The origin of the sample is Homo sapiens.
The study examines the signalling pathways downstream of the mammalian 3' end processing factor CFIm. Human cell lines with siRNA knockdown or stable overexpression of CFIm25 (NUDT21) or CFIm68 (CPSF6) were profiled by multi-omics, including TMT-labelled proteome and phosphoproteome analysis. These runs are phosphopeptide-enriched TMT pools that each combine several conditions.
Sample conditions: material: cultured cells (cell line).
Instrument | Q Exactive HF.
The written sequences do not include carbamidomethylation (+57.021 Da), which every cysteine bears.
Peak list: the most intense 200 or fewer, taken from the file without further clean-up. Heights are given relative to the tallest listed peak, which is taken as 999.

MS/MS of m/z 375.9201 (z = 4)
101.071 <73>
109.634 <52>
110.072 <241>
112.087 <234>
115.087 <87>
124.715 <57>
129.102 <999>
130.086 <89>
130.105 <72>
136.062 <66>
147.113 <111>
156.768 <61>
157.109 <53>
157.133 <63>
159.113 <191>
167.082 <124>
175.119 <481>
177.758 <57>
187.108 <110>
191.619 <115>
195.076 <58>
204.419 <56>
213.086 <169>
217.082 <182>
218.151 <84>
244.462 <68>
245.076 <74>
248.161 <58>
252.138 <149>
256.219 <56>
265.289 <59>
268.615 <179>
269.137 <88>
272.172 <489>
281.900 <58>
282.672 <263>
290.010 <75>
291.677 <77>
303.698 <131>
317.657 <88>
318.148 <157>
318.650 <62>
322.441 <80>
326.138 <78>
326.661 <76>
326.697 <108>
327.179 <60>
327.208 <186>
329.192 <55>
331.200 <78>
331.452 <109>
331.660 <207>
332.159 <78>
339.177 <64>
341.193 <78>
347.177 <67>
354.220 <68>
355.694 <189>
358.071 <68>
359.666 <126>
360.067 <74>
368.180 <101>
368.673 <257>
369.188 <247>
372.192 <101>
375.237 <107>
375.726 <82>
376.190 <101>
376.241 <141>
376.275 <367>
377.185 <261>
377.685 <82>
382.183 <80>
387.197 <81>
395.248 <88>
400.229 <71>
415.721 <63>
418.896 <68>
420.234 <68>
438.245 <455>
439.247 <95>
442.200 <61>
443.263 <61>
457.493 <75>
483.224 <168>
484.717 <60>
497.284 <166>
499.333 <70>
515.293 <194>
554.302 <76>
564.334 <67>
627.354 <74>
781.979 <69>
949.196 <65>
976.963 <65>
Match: KDRHDTPDPS[Phospho]PR
Confidence: 0.99
Calculated monoisotopic mass: 1499.6518 Da
Bonds covered: 5 of 11
Source protein: BUD13 homolog (BUD13, Q9BRD0)
Measured neutral mass: 1499.651 Da
Order not fixed by the main ion series: K1-R3, H4-D5, T6-D8, P9-S10
Fragment matches: 272.172 is y2, 175.119 is y1, 438.245 is y4-H3PO4, 368.673 is b6-NH3++, 110.072 is imm. H, 112.087 is imm. R-NH3, 268.615 is y4++, 483.224 is b8++, 318.148 is b5-NH3++, 368.180 is b6-H2O++, 439.247 is y4-H3PO4 isotope, 317.657 is b5-H2O++, 341.193 is y3-H3PO4, 326.661 is b5++, 400.229 is b3, 318.650 is b5-NH3++ isotope, 157.109 is y1-H2O